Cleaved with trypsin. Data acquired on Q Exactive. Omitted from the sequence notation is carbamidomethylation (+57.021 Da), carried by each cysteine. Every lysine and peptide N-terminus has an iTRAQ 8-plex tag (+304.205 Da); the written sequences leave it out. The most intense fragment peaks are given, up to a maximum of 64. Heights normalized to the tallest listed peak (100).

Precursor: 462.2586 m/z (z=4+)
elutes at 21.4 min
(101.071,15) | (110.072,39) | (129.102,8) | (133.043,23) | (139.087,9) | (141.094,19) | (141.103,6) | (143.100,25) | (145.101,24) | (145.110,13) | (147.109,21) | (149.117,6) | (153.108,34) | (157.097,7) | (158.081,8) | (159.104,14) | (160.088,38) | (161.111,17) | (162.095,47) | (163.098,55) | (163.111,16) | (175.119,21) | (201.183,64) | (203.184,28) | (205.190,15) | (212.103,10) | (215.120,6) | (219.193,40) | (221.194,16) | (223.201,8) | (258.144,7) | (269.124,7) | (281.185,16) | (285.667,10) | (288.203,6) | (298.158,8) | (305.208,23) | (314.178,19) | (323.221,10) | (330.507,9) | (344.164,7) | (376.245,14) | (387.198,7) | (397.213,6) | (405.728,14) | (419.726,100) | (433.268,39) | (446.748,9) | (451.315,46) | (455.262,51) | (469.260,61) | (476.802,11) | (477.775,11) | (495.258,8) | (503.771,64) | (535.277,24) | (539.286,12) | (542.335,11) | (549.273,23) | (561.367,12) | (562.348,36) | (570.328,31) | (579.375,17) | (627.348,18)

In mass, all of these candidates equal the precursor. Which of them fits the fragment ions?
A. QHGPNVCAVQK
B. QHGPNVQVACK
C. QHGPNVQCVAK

A (QHGPNVCAVQK). The number of matched b and y ions is 11 for A, 9 for B and 9 for C.

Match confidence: secure, 99%
Peak identities:
101.071 → Imm-Q
110.072 → Imm-H
133.043 → Imm-C(cam)
269.124 → internal-GPN
285.667 → b2++
305.208 → intact tag
314.178 → b3++
419.726 → b5++
433.268 → b1
446.748 → y5-NH3++
451.315 → y1
455.262 → y5++
469.260 → b6++
542.335 → a2
549.273 → b7++
561.367 → y2-H2O
562.348 → y2-NH3
570.328 → b2
579.375 → y2
627.348 → b3